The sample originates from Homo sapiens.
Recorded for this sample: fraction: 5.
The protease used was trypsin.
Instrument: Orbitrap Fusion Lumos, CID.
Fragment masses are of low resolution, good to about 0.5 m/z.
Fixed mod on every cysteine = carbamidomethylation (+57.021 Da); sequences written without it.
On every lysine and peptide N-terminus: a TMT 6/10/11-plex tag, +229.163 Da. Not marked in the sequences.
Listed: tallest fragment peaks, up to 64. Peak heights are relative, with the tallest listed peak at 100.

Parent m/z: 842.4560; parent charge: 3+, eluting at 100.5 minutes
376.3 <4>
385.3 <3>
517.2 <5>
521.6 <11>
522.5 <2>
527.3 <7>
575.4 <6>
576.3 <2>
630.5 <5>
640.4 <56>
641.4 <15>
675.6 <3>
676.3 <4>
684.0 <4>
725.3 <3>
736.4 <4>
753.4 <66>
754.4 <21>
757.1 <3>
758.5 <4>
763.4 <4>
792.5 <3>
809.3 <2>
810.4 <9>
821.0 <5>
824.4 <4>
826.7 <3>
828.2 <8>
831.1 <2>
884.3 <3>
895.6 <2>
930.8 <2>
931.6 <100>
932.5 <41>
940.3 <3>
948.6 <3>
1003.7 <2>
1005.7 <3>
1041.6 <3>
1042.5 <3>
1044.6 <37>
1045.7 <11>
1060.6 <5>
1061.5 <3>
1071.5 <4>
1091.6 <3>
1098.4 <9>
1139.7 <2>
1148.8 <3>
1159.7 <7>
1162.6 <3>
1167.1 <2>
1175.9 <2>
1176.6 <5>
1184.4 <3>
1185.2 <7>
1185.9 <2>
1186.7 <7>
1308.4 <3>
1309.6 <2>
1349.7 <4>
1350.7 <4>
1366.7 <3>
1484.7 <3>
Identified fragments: y3 at 385.3; y8 at 1041.6; y11 at 1366.7; y11 2+ at 684.0; y16 2+ at 948.6; y18 2+ at 1098.4; b2 at 517.2; b3 at 630.5; b4 at 758.5; b7 at 1060.6; b8 at 1159.7; b11 at 1484.7; b7-H2O at 1042.5; y8 2+ or y13-H2O 3+ at 521.6; b7 iso1 at 1061.5
Suggested sequence: TWIQSTNVPIDIEEERPIR
Confidence in the match: 0.90
Also possible: n/a
Formula: C109[13C]4H182N29[15N]O35 | Mass error: -1.1 ppm | Intensity explained: 12% | Backbone bonds with an ion: 8 of 18 | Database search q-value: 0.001 | Protein: Inositol 1,4,5-trisphosphate-gated calcium channel ITPR3 (ITPR3, Q14573) | Species: Homo sapiens | Neutral mass: 2524.346 Da